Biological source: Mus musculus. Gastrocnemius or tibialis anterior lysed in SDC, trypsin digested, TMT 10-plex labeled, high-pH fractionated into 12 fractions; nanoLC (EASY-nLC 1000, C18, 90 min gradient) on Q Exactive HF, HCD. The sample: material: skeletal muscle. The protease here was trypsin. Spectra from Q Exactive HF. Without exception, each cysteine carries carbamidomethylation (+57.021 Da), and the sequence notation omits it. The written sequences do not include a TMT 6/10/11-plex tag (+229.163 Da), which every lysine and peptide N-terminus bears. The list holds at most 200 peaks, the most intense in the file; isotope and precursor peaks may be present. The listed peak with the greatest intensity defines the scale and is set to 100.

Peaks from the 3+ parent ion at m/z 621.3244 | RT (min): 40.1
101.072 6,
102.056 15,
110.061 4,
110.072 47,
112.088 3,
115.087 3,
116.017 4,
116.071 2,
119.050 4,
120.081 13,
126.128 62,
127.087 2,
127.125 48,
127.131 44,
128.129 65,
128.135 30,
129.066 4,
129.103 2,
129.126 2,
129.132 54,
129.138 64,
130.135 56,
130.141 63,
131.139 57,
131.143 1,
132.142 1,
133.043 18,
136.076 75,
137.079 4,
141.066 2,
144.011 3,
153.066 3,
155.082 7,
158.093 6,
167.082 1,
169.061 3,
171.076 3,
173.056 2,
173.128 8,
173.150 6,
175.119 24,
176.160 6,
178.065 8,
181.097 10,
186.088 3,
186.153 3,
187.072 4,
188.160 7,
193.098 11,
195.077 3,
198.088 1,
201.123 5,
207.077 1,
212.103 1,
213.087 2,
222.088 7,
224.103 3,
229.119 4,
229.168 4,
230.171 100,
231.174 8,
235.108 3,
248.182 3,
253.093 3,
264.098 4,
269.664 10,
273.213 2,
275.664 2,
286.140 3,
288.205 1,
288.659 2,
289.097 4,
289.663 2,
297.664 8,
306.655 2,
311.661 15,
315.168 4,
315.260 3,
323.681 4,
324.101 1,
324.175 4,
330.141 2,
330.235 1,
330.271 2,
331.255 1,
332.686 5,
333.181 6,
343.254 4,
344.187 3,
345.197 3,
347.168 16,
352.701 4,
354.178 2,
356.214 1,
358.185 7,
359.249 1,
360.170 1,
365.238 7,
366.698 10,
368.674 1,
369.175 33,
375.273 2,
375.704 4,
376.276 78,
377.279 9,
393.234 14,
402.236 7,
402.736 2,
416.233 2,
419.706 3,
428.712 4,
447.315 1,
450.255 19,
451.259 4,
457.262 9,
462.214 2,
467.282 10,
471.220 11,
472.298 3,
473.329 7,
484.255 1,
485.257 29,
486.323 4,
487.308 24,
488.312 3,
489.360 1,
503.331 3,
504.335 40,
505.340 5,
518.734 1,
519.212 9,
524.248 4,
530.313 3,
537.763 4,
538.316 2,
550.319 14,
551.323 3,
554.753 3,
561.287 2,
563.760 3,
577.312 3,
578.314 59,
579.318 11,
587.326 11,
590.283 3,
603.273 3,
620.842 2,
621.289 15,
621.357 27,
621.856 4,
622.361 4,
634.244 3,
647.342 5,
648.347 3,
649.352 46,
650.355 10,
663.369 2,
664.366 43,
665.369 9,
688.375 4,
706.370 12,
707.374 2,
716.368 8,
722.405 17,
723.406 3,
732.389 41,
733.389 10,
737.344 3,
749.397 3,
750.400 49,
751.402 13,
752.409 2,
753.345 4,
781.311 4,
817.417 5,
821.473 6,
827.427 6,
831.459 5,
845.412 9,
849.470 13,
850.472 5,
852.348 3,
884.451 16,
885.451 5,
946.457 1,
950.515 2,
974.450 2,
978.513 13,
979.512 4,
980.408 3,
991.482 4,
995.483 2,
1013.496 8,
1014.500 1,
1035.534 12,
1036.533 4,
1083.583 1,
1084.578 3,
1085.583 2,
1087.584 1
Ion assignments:
mz,ion
376.276,y1
504.335,y2
664.366,y3
332.686,y3²⁺
827.427,y4
884.451,y5
1013.496,y6
393.234,b1
450.255,b2
578.314,b3
649.352,b4
750.400,b5
849.470,b6
978.513,b7
1035.534,b8
359.249,y1-NH3
486.323,y2-H2O
487.308,y2-NH3
647.342,y3-NH3
324.175,y3-NH3²⁺
995.483,y6-H2O
561.287,b3-NH3
732.389,b5-H2O
831.459,b6-H2O
365.238,a1
550.319,a3
621.357,a4
722.405,a5
821.473,a6
950.515,a7
158.093,internal GQ-CO
169.061,internal EG-H2O
173.128,internal TV-CO
186.088,internal GQ
187.072,internal EG
201.123,internal TV
229.119,internal VE
286.140,internal VEG
289.097,internal CQ
324.101,internal YC
101.072,imm. Q
102.056,imm. E
133.043,imm. C(cam)
136.076,imm. Y
230.171,whole tag
126.128,reporter ion
127.125,reporter ion
127.131,reporter ion
128.129,reporter ion
128.135,reporter ion
129.126,reporter ion
129.132,reporter ion
129.138,reporter ion
130.135,reporter ion
130.141,reporter ion
131.139,reporter ion
131.143,reporter ion
132.142,reporter ion iso1
137.079,imm. Y iso1
231.174,whole tag iso1
377.279,y1 iso1
451.259,b2 iso1
488.312,y2-NH3 iso1
505.340,y2 iso1
551.323,a3 iso1
579.318,b3 iso1
622.361,a4 iso1
648.347,y3-NH3 iso1
650.355,b4 iso1
665.369,y3 iso1
723.406,a5 iso1
733.389,b5-H2O iso1
751.402,b5 iso1
752.409,b5 iso2
850.472,b6 iso1
885.451,y5 iso1
979.512,b7 iso1
1014.500,y6 iso1
1036.533,b8 iso1
Best candidate: YGQATVEGYCQK
Chance of being right: 0.99
Mods: only the fixed ones; Precursor error: +3.6 ppm; Matched intensity: 71%; Cleavages seen: 11 of 11; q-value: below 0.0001; Protein match: Phosphoacetylglucosamine mutase (Pgm3, Q9CYR6); Measured neutral mass: 1860.951 Da; Stretches of unproven order: none